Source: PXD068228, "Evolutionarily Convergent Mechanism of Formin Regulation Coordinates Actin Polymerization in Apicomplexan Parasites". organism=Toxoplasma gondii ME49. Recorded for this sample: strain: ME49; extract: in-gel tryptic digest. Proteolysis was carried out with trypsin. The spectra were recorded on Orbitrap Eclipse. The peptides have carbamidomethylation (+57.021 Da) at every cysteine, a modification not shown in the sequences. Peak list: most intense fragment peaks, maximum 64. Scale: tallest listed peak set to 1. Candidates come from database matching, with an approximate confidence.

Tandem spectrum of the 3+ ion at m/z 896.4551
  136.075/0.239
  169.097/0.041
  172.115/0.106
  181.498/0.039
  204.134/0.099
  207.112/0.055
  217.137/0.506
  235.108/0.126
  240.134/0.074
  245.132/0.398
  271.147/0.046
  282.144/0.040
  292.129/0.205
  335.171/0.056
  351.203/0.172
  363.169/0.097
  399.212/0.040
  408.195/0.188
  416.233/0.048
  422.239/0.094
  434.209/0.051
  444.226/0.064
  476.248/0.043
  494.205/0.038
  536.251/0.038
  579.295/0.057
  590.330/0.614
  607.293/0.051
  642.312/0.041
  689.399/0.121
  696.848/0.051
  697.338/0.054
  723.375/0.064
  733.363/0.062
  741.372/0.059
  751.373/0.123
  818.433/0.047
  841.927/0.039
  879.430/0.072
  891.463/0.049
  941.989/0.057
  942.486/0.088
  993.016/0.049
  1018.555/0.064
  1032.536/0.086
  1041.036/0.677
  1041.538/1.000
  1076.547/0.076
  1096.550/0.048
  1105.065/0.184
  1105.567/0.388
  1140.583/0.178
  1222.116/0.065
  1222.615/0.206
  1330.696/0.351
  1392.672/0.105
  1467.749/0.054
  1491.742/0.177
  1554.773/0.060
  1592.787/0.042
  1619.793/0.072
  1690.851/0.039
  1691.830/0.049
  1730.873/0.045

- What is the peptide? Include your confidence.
  1) MLYAGAPTTVQSHPGSASLEVPAAFGK [firm]

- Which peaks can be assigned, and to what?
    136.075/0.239 imm. Y
  169.097/0.041 internal-AP
  172.115/0.106 ?
  181.498/0.039 ?
  204.134/0.099 y2
  207.112/0.055 internal-YA-28
  217.137/0.506 a2
  235.108/0.126 internal-YA
  240.134/0.074 internal-PAA
  245.132/0.398 b2
  271.147/0.046 ?
  282.144/0.040 ?
  292.129/0.205 internal-YAG
  335.171/0.056 ?
  351.203/0.172 y3
  363.169/0.097 ?
  399.212/0.040 ?
  408.195/0.188 b3
  416.233/0.048 ?
  422.239/0.094 y4
  434.209/0.051 ?
  444.226/0.064 internal-PAAFG
  476.248/0.043 y5-17
  494.205/0.038 ?
  536.251/0.038 b5
  579.295/0.057 a6
  590.330/0.614 y6
  607.293/0.051 b6
  642.312/0.041 ?
  689.399/0.121 y7
  696.848/0.051 ?
  697.338/0.054 ?
  723.375/0.064 ?
  733.363/0.062 ?
  741.372/0.059 ?
  751.373/0.123 ?
  818.433/0.047 y8
  841.927/0.039 y17(2+)
  879.430/0.072 ?
  891.463/0.049 y18(2+)
  941.989/0.057 y19(2+)
  942.486/0.088 y19(2+) iso1
  993.016/0.049 ?
  1018.555/0.064 y10
  1032.536/0.086 ?
  1041.036/0.677 y21(2+)
  1041.538/1.000 y21(2+) iso1
  1076.547/0.076 y22(2+)
  1096.550/0.048 y23-17(2+)
  1105.065/0.184 y23(2+)
  1105.567/0.388 y23(2+) iso1
  1140.583/0.178 y24(2+)
  1222.116/0.065 y25(2+)
  1222.615/0.206 ?
  1330.696/0.351 y14
  1392.672/0.105 ?
  1467.749/0.054 y15
  1491.742/0.177 ?
  1554.773/0.060 y16
  1592.787/0.042 ?
  1619.793/0.072 ?
  1690.851/0.039 ?
  1691.830/0.049 ?
  1730.873/0.045 ?

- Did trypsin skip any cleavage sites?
  Count: 0.